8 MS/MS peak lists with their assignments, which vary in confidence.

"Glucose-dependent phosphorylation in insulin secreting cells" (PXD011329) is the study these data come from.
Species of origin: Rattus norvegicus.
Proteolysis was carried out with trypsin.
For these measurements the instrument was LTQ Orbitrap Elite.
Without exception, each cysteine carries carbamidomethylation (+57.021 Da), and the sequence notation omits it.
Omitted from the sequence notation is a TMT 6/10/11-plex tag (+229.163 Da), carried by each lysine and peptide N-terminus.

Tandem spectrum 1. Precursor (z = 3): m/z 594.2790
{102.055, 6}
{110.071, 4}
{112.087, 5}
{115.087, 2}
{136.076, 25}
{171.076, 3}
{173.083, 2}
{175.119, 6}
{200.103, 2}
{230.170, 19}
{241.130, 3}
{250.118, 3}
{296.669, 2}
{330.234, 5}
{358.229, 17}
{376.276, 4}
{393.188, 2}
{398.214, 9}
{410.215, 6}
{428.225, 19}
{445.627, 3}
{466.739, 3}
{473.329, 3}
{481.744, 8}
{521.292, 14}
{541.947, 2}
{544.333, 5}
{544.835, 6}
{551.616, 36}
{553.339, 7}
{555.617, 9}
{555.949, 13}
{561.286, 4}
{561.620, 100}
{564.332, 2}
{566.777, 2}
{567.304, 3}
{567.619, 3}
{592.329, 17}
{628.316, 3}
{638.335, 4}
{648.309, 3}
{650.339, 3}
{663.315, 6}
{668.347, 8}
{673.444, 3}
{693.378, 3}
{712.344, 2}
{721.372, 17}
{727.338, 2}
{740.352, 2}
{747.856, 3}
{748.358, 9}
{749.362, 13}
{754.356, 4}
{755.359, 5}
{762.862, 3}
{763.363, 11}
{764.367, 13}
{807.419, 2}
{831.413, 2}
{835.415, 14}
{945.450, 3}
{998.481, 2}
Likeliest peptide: QYAENYTRPS[Phospho]SR (about even, 50%); else QYAENYTRPSS[Phospho]R (about even, 45%)
Localization is not certain.
Protein match: Leucine-rich repeat flightless-interacting protein 2 (Lrrfip2, Q4V7E8)
Position in protein: 104-115
Peak identities for the leading candidate:
{102.055, 6} immonium E
{110.071, 4} unknown
{112.087, 5} immonium R-NH3
{115.087, 2} unknown
{136.076, 25} immonium Y
{171.076, 3} unknown
{173.083, 2} unknown
{175.119, 6} y1
{200.103, 2} unknown
{230.170, 19} cleaved tag
{241.130, 3} unknown
{250.118, 3} unknown
{296.669, 2} unknown
{330.234, 5} a1
{358.229, 17} b1
{376.276, 4} unknown
{393.188, 2} unknown
{398.214, 9} unknown
{410.215, 6} unknown
{428.225, 19} y4-H3PO4
{445.627, 3} unknown
{466.739, 3} unknown
{473.329, 3} unknown
{481.744, 8} y8-H3PO4²⁺
{521.292, 14} b2
{541.947, 2} unknown
{544.333, 5} unknown
{544.835, 6} unknown
{551.616, 36} unknown
{553.339, 7} unknown
{555.617, 9} unknown
{555.949, 13} unknown
{561.286, 4} unknown
{561.620, 100} precursor-H3PO4³⁺
{564.332, 2} a3
{566.777, 2} unknown
{567.304, 3} unknown
{567.619, 3} unknown
{592.329, 17} b3
{628.316, 3} b8²⁺
{638.335, 4} unknown
{648.309, 3} unknown
{650.339, 3} unknown
{663.315, 6} y11-H3PO4²⁺
{668.347, 8} unknown
{673.444, 3} unknown
{693.378, 3} a4
{712.344, 2} unknown
{721.372, 17} b4
{727.338, 2} unknown
{740.352, 2} unknown
{747.856, 3} unknown
{748.358, 9} unknown
{749.362, 13} unknown
{754.356, 4} unknown
{755.359, 5} unknown
{762.862, 3} unknown
{763.363, 11} unknown
{764.367, 13} unknown
{807.419, 2} a5
{831.413, 2} unknown
{835.415, 14} b5
{945.450, 3} unknown
{998.481, 2} b6

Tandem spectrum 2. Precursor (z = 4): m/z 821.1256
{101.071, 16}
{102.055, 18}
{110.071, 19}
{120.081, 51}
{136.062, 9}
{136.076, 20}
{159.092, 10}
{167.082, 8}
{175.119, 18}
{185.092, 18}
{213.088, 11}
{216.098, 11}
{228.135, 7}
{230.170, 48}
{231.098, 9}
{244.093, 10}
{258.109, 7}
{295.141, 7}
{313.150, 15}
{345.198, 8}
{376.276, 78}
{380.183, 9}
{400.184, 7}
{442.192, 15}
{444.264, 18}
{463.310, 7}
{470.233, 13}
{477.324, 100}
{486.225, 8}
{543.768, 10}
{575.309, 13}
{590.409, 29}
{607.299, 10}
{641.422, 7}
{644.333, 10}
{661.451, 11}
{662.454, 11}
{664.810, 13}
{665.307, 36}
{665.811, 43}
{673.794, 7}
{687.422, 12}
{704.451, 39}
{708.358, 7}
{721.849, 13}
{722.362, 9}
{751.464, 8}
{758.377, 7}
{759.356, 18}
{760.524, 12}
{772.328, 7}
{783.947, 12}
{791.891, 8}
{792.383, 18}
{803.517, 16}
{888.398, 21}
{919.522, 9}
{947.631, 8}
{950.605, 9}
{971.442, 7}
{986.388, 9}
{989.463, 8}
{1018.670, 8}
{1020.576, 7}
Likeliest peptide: DVMS[Phospho]DETNNEETESPSQEFVNITK (almost certain, 99%)
Protein match: Microtubule-associated protein 1B (Map1b, P15205)
Position in protein: 1135-1158
Peak identities:
{101.071, 16} immonium Q
{102.055, 18} immonium E
{110.071, 19} unknown
{120.081, 51} immonium F
{136.062, 9} unknown
{136.076, 20} unknown
{159.092, 10} unknown
{167.082, 8} internal SP-H2O
{175.119, 18} unknown
{185.092, 18} internal SP
{213.088, 11} internal ET-H2O
{216.098, 11} internal TN
{228.135, 7} internal NI
{230.170, 48} cleaved tag
{231.098, 9} internal ET
{244.093, 10} internal NE
{258.109, 7} internal QE
{295.141, 7} internal PSQ-H2O
{313.150, 15} internal PSQ
{345.198, 8} b1
{376.276, 78} y1
{380.183, 9} unknown
{400.184, 7} internal SPSQ
{442.192, 15} internal PSQE
{444.264, 18} b2
{463.310, 7} unknown
{470.233, 13} unknown
{477.324, 100} y2
{486.225, 8} unknown
{543.768, 10} unknown
{575.309, 13} b3
{590.409, 29} y3
{607.299, 10} unknown
{641.422, 7} unknown
{644.333, 10} b4-H3PO4
{661.451, 11} unknown
{662.454, 11} unknown
{664.810, 13} unknown
{665.307, 36} unknown
{665.811, 43} unknown
{673.794, 7} unknown
{687.422, 12} y4-NH3
{704.451, 39} y4
{708.358, 7} unknown
{721.849, 13} unknown
{722.362, 9} unknown
{751.464, 8} unknown
{758.377, 7} unknown
{759.356, 18} b5-H3PO4
{760.524, 12} unknown
{772.328, 7} unknown
{783.947, 12} unknown
{791.891, 8} unknown
{792.383, 18} unknown
{803.517, 16} y5
{888.398, 21} b6-H3PO4
{919.522, 9} unknown
{947.631, 8} unknown
{950.605, 9} unknown
{971.442, 7} unknown
{986.388, 9} b6
{989.463, 8} b7-H3PO4
{1018.670, 8} unknown
{1020.576, 7} unknown

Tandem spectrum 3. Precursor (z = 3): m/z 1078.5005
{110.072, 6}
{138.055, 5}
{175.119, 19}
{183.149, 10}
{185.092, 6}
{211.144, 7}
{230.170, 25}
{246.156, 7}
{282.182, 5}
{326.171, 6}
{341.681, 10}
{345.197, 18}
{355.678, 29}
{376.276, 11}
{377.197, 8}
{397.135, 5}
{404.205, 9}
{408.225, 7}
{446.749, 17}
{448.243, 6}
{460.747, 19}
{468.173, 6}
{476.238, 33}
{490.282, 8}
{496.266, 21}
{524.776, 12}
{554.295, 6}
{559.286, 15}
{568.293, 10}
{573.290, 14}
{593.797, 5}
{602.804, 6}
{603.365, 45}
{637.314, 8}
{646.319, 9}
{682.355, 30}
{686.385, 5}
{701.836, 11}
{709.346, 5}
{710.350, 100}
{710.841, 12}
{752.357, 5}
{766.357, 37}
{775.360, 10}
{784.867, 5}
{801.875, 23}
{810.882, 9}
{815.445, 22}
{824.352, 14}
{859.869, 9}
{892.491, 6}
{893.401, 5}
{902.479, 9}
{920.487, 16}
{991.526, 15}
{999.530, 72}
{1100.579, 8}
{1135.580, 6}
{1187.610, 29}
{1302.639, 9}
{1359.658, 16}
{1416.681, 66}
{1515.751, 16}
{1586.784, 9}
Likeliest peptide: DMPHPLAGSS[Phospho]SEEAVGGDSTPSPDLLMAR (more likely than not, 80%); else DMPHPLAGSSS[Phospho]EEAVGGDSTPSPDLLMAR (less likely, 10%); else DMPHPLAGS[Phospho]SSEEAVGGDSTPSPDLLMAR (less likely, 10%)
Localization is not certain.
Protein match: Sorting nexin-30 (Snx30, A0A0G2JUF2)
Position in protein: 19-47
Peak identities for the leading candidate:
{110.072, 6} immonium H
{138.055, 5} unknown
{175.119, 19} y1
{183.149, 10} internal PL-CO
{185.092, 6} internal PS
{211.144, 7} internal PL
{230.170, 25} cleaved tag
{246.156, 7} y2
{282.182, 5} internal PLA
{326.171, 6} internal PDL
{341.681, 10} unknown
{345.197, 18} b1
{355.678, 29} b4²⁺
{376.276, 11} unknown
{377.197, 8} y3
{397.135, 5} unknown
{404.205, 9} b5²⁺
{408.225, 7} y7²⁺
{446.749, 17} unknown
{448.243, 6} a2
{460.747, 19} b6²⁺
{468.173, 6} unknown
{476.238, 33} b2
{490.282, 8} y4
{496.266, 21} b7²⁺
{524.776, 12} b8²⁺
{554.295, 6} unknown
{559.286, 15} b9-H2O²⁺
{568.293, 10} b9²⁺
{573.290, 14} b3
{593.797, 5} unknown
{602.804, 6} b10-H3PO4²⁺
{603.365, 45} y5
{637.314, 8} unknown
{646.319, 9} b11-H3PO4²⁺
{682.355, 30} a4
{686.385, 5} unknown
{701.836, 11} unknown
{709.346, 5} unknown
{710.350, 100} b4
{710.841, 12} b12-H3PO4²⁺
{752.357, 5} unknown
{766.357, 37} unknown
{775.360, 10} b13-H3PO4²⁺
{784.867, 5} unknown
{801.875, 23} unknown
{810.882, 9} b14-H3PO4²⁺
{815.445, 22} y7
{824.352, 14} b13²⁺
{859.869, 9} b14²⁺
{892.491, 6} a6
{893.401, 5} unknown
{902.479, 9} y8
{920.487, 16} b6
{991.526, 15} b7
{999.530, 72} y9
{1100.579, 8} y10
{1135.580, 6} b9
{1187.610, 29} y11
{1302.639, 9} y12
{1359.658, 16} y13
{1416.681, 66} y14
{1515.751, 16} y15
{1586.784, 9} y16

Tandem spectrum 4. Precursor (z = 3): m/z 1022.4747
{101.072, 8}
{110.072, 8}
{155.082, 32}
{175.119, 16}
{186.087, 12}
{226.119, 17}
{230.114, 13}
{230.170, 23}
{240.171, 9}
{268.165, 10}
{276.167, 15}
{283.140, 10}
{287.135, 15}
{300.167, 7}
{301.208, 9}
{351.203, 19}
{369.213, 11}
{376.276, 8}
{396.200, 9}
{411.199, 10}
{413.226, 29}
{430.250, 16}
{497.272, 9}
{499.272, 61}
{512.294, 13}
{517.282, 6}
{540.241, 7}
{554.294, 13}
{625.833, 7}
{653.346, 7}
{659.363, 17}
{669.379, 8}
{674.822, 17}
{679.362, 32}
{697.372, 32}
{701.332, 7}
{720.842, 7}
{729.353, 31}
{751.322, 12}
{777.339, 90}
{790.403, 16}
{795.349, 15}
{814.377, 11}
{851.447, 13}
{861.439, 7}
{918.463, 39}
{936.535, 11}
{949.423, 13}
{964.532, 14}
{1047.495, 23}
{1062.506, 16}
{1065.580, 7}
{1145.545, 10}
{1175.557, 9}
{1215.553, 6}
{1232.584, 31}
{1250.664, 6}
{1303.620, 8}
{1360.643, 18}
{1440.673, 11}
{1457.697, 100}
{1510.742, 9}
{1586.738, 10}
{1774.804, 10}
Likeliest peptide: AES[Phospho]PTPGLTQGMEPGAGQEGAMFVHTR (highly likely, 90%); else AESPT[Phospho]PGLTQGMEPGAGQEGAMFVHTR (less likely, 5%)
Localization is not certain.
Protein match: Vacuolar fusion protein MON1 homolog (Mon1a, B1WC06)
Position in protein: 29-55
Peak identities for the leading candidate:
{101.072, 8} immonium Q
{110.072, 8} immonium H
{155.082, 32} internal PG
{175.119, 16} y1
{186.087, 12} internal QG
{226.119, 17} internal PGA
{230.114, 13} internal TQ
{230.170, 23} cleaved tag
{240.171, 9} unknown
{268.165, 10} internal PGL
{276.167, 15} y2
{283.140, 10} internal PGAG
{287.135, 15} internal TQG
{300.167, 7} unknown
{301.208, 9} b1
{351.203, 19} unknown
{369.213, 11} internal TPGL
{376.276, 8} unknown
{396.200, 9} y3-NH3
{411.199, 10} internal PGAGQ
{413.226, 29} y3
{430.250, 16} b2
{497.272, 9} internal PGLTQ
{499.272, 61} b3-H3PO4
{512.294, 13} y4
{517.282, 6} unknown
{540.241, 7} internal PGAGQE
{554.294, 13} internal PGLTQG
{625.833, 7} unknown
{653.346, 7} unknown
{659.363, 17} y5
{669.379, 8} unknown
{674.822, 17} unknown
{679.362, 32} unknown
{697.372, 32} b5-H3PO4
{701.332, 7} unknown
{720.842, 7} y14-NH3²⁺
{729.353, 31} y14²⁺
{751.322, 12} unknown
{777.339, 90} b5-H2O
{790.403, 16} y6
{795.349, 15} b5
{814.377, 11} unknown
{851.447, 13} b7-H3PO4
{861.439, 7} y7
{918.463, 39} y8
{936.535, 11} unknown
{949.423, 13} b7
{964.532, 14} b8-H3PO4
{1047.495, 23} y9
{1062.506, 16} b8
{1065.580, 7} b9-H3PO4
{1145.545, 10} b9-H2O
{1175.557, 9} y10
{1215.553, 6} y11-NH3
{1232.584, 31} y11
{1250.664, 6} b11-H3PO4
{1303.620, 8} y12
{1360.643, 18} y13
{1440.673, 11} y14-NH3
{1457.697, 100} y14
{1510.742, 9} b13-H3PO4
{1586.738, 10} y15
{1774.804, 10} y17

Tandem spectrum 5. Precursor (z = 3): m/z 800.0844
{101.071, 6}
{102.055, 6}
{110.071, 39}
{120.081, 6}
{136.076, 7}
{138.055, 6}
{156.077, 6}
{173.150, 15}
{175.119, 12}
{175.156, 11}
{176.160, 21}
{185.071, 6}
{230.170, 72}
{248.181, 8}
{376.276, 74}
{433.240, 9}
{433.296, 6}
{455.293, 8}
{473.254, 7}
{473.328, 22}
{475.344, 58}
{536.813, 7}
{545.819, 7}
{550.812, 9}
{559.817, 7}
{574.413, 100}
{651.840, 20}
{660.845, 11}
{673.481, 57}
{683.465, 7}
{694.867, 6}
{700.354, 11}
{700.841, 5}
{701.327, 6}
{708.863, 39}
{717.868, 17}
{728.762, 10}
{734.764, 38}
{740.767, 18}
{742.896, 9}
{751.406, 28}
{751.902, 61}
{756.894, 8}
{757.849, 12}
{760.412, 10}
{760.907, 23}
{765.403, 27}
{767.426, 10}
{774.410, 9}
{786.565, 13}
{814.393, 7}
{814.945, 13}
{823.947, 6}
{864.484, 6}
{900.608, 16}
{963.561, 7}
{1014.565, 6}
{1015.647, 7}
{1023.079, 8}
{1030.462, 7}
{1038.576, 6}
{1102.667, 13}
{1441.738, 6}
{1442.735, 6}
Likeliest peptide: S[Phospho]RPQSLT[Phospho]HSDNLVVVK (about even, 45%); else S[Phospho]RPQS[Phospho]LTHSDNLVVVK (less likely, 25%); else SRPQS[Phospho]LT[Phospho]HSDNLVVVK (less likely, 10%); else S[Phospho]RPQSLTHS[Phospho]DNLVVVK (less likely, 10%)
Localization is not certain.
Protein match: Serine/threonine-protein kinase WNK3 (Wnk3, A0A1W2Q671)
Position in protein: 1553-1568
Peak identities for the leading candidate:
{101.071, 6} immonium Q
{102.055, 6} unknown
{110.071, 39} immonium H
{120.081, 6} unknown
{136.076, 7} unknown
{138.055, 6} unknown
{156.077, 6} unknown
{173.150, 15} unknown
{175.119, 12} unknown
{175.156, 11} unknown
{176.160, 21} unknown
{185.071, 6} unknown
{230.170, 72} cleaved tag
{248.181, 8} unknown
{376.276, 74} y1
{433.240, 9} unknown
{433.296, 6} unknown
{455.293, 8} b2-H3PO4
{473.254, 7} unknown
{473.328, 22} unknown
{475.344, 58} y2
{536.813, 7} unknown
{545.819, 7} unknown
{550.812, 9} unknown
{559.817, 7} unknown
{574.413, 100} y3
{651.840, 20} unknown
{660.845, 11} unknown
{673.481, 57} y4
{683.465, 7} unknown
{694.867, 6} unknown
{700.354, 11} unknown
{700.841, 5} unknown
{701.327, 6} unknown
{708.863, 39} unknown
{717.868, 17} unknown
{728.762, 10} unknown
{734.764, 38} unknown
{740.767, 18} unknown
{742.896, 9} unknown
{751.406, 28} unknown
{751.902, 61} unknown
{756.894, 8} unknown
{757.849, 12} b11-H3PO4²⁺
{760.412, 10} unknown
{760.907, 23} unknown
{765.403, 27} unknown
{767.426, 10} unknown
{774.410, 9} unknown
{786.565, 13} y5
{814.393, 7} b12-H3PO4²⁺
{814.945, 13} unknown
{823.947, 6} unknown
{864.484, 6} unknown
{900.608, 16} y6
{963.561, 7} unknown
{1014.565, 6} unknown
{1015.647, 7} unknown
{1023.079, 8} unknown
{1030.462, 7} unknown
{1038.576, 6} unknown
{1102.667, 13} y8
{1441.738, 6} unknown
{1442.735, 6} unknown

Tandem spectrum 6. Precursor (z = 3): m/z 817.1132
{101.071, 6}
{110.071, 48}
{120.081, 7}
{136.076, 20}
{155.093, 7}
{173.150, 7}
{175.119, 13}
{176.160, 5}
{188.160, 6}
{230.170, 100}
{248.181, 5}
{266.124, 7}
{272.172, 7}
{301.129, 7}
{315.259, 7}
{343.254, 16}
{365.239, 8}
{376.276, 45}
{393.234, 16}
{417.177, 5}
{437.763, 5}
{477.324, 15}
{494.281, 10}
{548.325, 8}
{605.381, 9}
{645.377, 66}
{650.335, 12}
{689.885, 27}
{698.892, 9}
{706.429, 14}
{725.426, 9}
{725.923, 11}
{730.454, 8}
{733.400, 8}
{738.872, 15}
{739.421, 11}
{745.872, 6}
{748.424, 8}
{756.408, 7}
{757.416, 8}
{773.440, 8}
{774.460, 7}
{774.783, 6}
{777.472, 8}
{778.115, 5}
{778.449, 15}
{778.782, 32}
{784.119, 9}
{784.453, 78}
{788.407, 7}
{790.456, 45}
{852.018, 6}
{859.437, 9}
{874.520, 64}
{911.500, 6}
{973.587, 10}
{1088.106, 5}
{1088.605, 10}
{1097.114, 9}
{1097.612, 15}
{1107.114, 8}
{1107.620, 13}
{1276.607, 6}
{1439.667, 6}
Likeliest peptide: YTS[Phospho]SLEKEVPATQTK (about even, 55%); else YTSS[Phospho]LEKEVPATQTK (about even, 45%)
Localization is not certain.
Protein match: ATP-binding cassette sub-family C member 3 (Abcc3, O88563)
Position in protein: 919-933
Peak identities for the leading candidate:
{101.071, 6} immonium Q
{110.071, 48} unknown
{120.081, 7} unknown
{136.076, 20} immonium Y
{155.093, 7} unknown
{173.150, 7} unknown
{175.119, 13} unknown
{176.160, 5} unknown
{188.160, 6} unknown
{230.170, 100} cleaved tag
{248.181, 5} unknown
{266.124, 7} unknown
{272.172, 7} unknown
{301.129, 7} unknown
{315.259, 7} unknown
{343.254, 16} unknown
{365.239, 8} a1
{376.276, 45} y1
{393.234, 16} b1
{417.177, 5} unknown
{437.763, 5} y6²⁺
{477.324, 15} y2
{494.281, 10} b2
{548.325, 8} unknown
{605.381, 9} y3
{645.377, 66} unknown
{650.335, 12} b4-H3PO4
{689.885, 27} b8-H3PO4²⁺
{698.892, 9} unknown
{706.429, 14} y4
{725.426, 9} unknown
{725.923, 11} unknown
{730.454, 8} y9²⁺
{733.400, 8} unknown
{738.872, 15} b8²⁺
{739.421, 11} b9-H3PO4²⁺
{745.872, 6} unknown
{748.424, 8} unknown
{756.408, 7} unknown
{757.416, 8} unknown
{773.440, 8} unknown
{774.460, 7} unknown
{774.783, 6} unknown
{777.472, 8} y5
{778.115, 5} unknown
{778.449, 15} unknown
{778.782, 32} unknown
{784.119, 9} unknown
{784.453, 78} precursor-H3PO4³⁺
{788.407, 7} b9²⁺
{790.456, 45} unknown
{852.018, 6} unknown
{859.437, 9} unknown
{874.520, 64} y6
{911.500, 6} unknown
{973.587, 10} y7
{1088.106, 5} unknown
{1088.605, 10} unknown
{1097.114, 9} unknown
{1097.612, 15} unknown
{1107.114, 8} unknown
{1107.620, 13} unknown
{1276.607, 6} unknown
{1439.667, 6} unknown

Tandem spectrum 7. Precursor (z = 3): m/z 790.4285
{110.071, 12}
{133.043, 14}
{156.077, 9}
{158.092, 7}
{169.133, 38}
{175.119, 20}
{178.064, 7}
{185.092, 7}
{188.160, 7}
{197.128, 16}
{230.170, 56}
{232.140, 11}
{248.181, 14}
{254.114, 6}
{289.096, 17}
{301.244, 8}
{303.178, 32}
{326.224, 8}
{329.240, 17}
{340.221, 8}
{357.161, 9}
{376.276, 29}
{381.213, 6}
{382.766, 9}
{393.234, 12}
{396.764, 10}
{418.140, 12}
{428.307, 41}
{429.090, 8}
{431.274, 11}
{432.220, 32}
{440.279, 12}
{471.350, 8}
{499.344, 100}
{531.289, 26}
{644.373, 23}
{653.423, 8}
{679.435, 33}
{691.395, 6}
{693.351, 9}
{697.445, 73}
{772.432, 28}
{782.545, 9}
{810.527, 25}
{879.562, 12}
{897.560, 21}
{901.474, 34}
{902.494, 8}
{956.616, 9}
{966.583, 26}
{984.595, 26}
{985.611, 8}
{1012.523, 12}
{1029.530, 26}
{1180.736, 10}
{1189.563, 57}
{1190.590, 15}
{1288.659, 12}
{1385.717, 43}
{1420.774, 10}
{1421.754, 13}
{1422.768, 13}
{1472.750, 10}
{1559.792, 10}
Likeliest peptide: VVAPTISSPVCQEQLVEAGR (almost certain, 99%)
Peak identities:
{110.071, 12} unknown
{133.043, 14} immonium C(cam)
{156.077, 9} unknown
{158.092, 7} y1-NH3
{169.133, 38} internal PV-CO
{175.119, 20} y1
{178.064, 7} unknown
{185.092, 7} internal SP
{188.160, 7} unknown
{197.128, 16} internal PV
{230.170, 56} cleaved tag
{232.140, 11} y2
{248.181, 14} unknown
{254.114, 6} unknown
{289.096, 17} internal CQ
{301.244, 8} a1
{303.178, 32} y3
{326.224, 8} unknown
{329.240, 17} b1
{340.221, 8} unknown
{357.161, 9} internal PVC
{376.276, 29} unknown
{381.213, 6} unknown
{382.766, 9} unknown
{393.234, 12} unknown
{396.764, 10} unknown
{418.140, 12} internal CQE
{428.307, 41} b2
{429.090, 8} unknown
{431.274, 11} unknown
{432.220, 32} y4
{440.279, 12} unknown
{471.350, 8} a3
{499.344, 100} b3
{531.289, 26} y5
{644.373, 23} y6
{653.423, 8} unknown
{679.435, 33} b5-H2O
{691.395, 6} unknown
{693.351, 9} y12²⁺
{697.445, 73} b5
{772.432, 28} y7
{782.545, 9} unknown
{810.527, 25} b6
{879.562, 12} unknown
{897.560, 21} b7
{901.474, 34} y8
{902.494, 8} unknown
{956.616, 9} unknown
{966.583, 26} b8-H2O
{984.595, 26} b8
{985.611, 8} unknown
{1012.523, 12} unknown
{1029.530, 26} y9
{1180.736, 10} unknown
{1189.563, 57} y10
{1190.590, 15} unknown
{1288.659, 12} unknown
{1385.717, 43} unknown
{1420.774, 10} unknown
{1421.754, 13} unknown
{1422.768, 13} unknown
{1472.750, 10} unknown
{1559.792, 10} unknown

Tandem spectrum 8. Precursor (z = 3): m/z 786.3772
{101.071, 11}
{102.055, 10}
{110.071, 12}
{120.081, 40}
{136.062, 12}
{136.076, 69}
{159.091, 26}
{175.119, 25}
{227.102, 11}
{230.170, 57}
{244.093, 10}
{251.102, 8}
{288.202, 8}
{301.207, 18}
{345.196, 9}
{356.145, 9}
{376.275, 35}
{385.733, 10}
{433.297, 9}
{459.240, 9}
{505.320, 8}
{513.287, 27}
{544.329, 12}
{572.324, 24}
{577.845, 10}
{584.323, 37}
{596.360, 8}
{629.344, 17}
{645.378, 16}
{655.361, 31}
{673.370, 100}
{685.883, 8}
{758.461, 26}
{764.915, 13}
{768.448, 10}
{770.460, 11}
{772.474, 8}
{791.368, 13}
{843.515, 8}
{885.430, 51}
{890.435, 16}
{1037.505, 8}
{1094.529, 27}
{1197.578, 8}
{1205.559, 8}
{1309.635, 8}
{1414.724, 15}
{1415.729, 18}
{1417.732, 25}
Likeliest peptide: APDAWDYSQGFVNEEMIR (almost certain, 99%)
Protein match: NADH-cytochrome b5 reductase 3 (Cyb5r3, P20070)
Position in protein: 242-259
Peak identities:
{101.071, 11} immonium Q
{102.055, 10} immonium E
{110.071, 12} unknown
{120.081, 40} immonium F
{136.062, 12} unknown
{136.076, 69} immonium Y
{159.091, 26} immonium W
{175.119, 25} y1
{227.102, 11} unknown
{230.170, 57} cleaved tag
{244.093, 10} unknown
{251.102, 8} unknown
{288.202, 8} y2
{301.207, 18} b1
{345.196, 9} unknown
{356.145, 9} unknown
{376.275, 35} unknown
{385.733, 10} unknown
{433.297, 9} unknown
{459.240, 9} unknown
{505.320, 8} unknown
{513.287, 27} b3
{544.329, 12} unknown
{572.324, 24} unknown
{577.845, 10} unknown
{584.323, 37} b4
{596.360, 8} unknown
{629.344, 17} unknown
{645.378, 16} unknown
{655.361, 31} unknown
{673.370, 100} unknown
{685.883, 8} unknown
{758.461, 26} unknown
{764.915, 13} unknown
{768.448, 10} unknown
{770.460, 11} unknown
{772.474, 8} unknown
{791.368, 13} y6
{843.515, 8} unknown
{885.430, 51} b6
{890.435, 16} y7
{1037.505, 8} y8
{1094.529, 27} y9
{1197.578, 8} unknown
{1205.559, 8} y10-NH3
{1309.635, 8} unknown
{1414.724, 15} unknown
{1415.729, 18} unknown
{1417.732, 25} unknown